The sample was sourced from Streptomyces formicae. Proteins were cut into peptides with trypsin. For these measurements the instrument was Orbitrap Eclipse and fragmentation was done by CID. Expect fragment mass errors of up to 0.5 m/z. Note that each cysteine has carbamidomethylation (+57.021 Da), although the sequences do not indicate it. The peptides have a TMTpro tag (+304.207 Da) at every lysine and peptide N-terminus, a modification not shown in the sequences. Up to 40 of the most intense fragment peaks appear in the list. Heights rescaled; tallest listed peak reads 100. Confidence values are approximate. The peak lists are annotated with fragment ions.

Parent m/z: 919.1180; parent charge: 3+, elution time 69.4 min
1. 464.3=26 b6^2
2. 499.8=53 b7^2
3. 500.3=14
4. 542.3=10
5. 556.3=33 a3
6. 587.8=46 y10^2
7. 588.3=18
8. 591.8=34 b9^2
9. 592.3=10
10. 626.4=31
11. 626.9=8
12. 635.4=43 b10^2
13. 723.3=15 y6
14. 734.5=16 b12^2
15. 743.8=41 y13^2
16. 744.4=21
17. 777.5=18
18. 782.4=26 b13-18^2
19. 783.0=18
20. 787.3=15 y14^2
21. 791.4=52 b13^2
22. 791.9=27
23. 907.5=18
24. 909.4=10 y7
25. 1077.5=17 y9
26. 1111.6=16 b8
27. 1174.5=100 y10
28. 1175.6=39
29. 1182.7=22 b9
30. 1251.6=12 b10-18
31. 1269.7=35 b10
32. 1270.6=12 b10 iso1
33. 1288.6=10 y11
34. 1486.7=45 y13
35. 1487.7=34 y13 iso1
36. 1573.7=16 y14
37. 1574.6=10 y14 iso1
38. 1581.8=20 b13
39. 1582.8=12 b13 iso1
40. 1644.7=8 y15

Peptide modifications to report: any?
None to report.

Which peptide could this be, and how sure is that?
AAHDLDAIASPTNPPAWTTDCAR, secure, 99%

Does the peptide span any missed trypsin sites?
The peptide contains none.